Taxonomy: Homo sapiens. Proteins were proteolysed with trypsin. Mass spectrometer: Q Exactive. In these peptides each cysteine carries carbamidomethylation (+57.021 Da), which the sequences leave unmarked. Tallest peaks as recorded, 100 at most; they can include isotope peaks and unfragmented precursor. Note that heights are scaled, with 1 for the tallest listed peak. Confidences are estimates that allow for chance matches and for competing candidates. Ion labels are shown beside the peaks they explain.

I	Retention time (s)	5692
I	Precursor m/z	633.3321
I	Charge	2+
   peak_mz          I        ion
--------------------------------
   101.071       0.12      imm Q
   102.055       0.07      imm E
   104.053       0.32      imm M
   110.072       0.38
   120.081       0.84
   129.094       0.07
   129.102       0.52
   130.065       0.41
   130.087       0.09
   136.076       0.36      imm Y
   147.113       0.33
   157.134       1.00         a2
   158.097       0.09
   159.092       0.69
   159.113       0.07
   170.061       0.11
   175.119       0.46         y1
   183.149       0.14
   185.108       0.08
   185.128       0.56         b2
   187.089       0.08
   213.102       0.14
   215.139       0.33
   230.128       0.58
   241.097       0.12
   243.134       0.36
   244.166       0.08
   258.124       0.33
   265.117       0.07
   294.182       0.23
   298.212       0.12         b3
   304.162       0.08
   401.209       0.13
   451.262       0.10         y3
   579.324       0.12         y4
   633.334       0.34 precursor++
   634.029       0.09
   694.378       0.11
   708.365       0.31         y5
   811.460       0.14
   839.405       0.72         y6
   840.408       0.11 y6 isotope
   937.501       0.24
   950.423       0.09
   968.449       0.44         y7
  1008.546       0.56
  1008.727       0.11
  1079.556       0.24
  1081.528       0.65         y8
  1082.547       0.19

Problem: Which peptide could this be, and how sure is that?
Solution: AILEMEQYIR, probability 99%

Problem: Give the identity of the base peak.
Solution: Ion a2 is the peak at m/z 157.134: the first 2 residues (AI), charge 1+, minus CO.